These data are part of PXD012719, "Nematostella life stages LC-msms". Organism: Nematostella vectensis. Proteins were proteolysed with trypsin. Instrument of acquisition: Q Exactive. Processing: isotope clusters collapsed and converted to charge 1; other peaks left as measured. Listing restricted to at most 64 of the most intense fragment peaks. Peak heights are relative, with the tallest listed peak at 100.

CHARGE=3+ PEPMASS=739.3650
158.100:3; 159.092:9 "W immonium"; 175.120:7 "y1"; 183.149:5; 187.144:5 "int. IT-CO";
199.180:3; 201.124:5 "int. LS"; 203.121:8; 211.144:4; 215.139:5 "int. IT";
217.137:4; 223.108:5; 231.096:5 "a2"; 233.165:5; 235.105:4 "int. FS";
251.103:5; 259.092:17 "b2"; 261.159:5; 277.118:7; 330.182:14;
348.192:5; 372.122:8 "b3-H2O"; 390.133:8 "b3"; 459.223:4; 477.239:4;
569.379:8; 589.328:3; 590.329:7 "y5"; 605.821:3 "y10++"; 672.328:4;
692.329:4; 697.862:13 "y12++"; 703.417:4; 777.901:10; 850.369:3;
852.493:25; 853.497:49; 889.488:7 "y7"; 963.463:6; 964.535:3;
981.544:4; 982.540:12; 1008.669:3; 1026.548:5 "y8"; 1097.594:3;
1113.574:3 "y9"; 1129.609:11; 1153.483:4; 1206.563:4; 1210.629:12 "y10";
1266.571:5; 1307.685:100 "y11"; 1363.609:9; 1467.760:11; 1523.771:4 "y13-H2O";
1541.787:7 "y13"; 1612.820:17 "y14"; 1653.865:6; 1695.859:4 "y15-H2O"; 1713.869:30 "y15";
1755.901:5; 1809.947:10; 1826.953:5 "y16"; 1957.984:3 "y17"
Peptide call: EEMITAFSPPSHWLSSQIR - almost certain, 99%
Elemental formula: C99H150N26O30S; Monoisotopic mass: 2215.0732 Da; Precursor mass error: -0.0 ppm; Protein match: Aladin seven-bladed propeller domain-containing protein (NEMVEDRAFT_v1g183365, A7RYA9); Species: Nematostella vectensis; Observed mass: 2215.073 Da; Residues whose order the peaks leave open: W13-L14, S15-I18